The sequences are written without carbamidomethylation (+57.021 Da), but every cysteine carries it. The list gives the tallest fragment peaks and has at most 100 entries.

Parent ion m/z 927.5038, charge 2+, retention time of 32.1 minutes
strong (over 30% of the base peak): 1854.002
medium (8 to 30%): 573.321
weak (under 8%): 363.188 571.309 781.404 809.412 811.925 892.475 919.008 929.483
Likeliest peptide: AKEEITHPYVIPLESK (0.90)
Chemical formula: C85H136N20O26; Theoretical neutral mass: 1852.9935 Da; Mass error: -0.2 ppm; Intensity explained: 96%; Bonds covered: 4 of 15; From protein: 3-methylmercaptopropionyl-CoA ligase (CCNA_01382, A0A0H3C6D9); Protein positions: 178-193; Observed mass: 1852.993 Da
Labelled peaks:
363.188  y3
571.309  b5
573.321  y5
809.412  b7
919.008  precursor-NH3++
1854.002  precursor

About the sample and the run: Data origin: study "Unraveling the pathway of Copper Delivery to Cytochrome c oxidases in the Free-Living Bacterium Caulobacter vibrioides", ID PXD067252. Sampled organism(s): Caulobacter vibrioides NA1000. Sample details: strain: NA1000; material: whole cells. The proteins underwent trypsin digestion. Which instrument? timsTOF Pro.